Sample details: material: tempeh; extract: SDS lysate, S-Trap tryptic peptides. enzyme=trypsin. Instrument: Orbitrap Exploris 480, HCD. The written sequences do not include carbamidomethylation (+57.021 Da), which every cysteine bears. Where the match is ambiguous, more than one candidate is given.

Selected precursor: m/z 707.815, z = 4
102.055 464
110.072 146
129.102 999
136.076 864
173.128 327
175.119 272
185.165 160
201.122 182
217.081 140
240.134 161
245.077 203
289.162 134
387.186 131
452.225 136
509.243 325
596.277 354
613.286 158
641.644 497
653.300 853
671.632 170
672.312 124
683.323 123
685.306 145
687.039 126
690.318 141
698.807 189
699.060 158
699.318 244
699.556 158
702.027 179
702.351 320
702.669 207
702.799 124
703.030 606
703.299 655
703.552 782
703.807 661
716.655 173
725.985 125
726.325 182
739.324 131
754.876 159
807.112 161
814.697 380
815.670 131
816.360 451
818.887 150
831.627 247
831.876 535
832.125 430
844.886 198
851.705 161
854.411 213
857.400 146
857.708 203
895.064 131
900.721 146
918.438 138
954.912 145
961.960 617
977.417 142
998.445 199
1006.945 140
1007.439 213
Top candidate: KEEPEYGSGYGGRKEESEYGSGYGGR
Confidence: very strong, 99%
Modifications: none
Matched intensity: 47%
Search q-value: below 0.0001
Observed mass: 2827.231 Da
Residues the ladder does not order: P4-E5, Y6-G7, G11-E18
Interpreted peaks:
immonium Y	136.076
y7	653.300
precursor-NH3(4+)	703.552
precursor-NH3(4+) 13C	703.807
immonium E	102.055
y8	816.360
y23(3+)	814.697
y6	596.277
y5	509.243
y1	175.119
b18(2+) 13C	1007.439
y24(3+)	857.708
y19(2+)	998.445
y16(2+)	844.886
b19(3+) 13C	726.325
b18(3+)	671.632
b2-H2O	240.134
b5	613.286
y25(3+)	900.721
y18(2+)	954.912
b9	977.417
internal ES	217.081
b18(2+)	1006.945
y4	452.225
y3	289.162
b3	387.186
y21(3+)	739.324
b19(3+)	725.985